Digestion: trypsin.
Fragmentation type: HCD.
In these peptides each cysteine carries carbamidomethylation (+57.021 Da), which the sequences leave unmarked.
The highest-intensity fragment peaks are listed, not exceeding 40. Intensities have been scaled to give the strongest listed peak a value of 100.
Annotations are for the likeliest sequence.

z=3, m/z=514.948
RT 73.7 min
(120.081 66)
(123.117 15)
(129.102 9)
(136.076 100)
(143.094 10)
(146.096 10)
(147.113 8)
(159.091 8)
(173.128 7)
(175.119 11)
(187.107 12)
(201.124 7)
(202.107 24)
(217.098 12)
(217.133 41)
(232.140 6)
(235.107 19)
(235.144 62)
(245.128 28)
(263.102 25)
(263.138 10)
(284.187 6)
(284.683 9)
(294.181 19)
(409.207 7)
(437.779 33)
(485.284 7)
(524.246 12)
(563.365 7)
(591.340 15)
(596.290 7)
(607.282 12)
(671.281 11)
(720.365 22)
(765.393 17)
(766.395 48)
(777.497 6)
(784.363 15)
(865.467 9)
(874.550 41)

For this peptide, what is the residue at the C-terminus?
Arginine, written R.

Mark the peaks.
mz,ion
175.119,y1 +R
563.365,y4 +KIF
777.497,y6 +TL
874.550,y7 +P
437.779,y7++
591.340,y10++ +SGY
263.102,b2 +FD
235.107,a2
187.107,internal-VS
120.081,immonium F
136.076,immonium Y

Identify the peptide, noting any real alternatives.
1. FDVSGYPTLKIFR, firm, 99%

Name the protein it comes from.
Protein disulfide-isomerase A4 (Pdia4, P08003), residues 240 to 252.

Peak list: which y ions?
y1, y4, y6, y7 and y10.

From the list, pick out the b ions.
b2.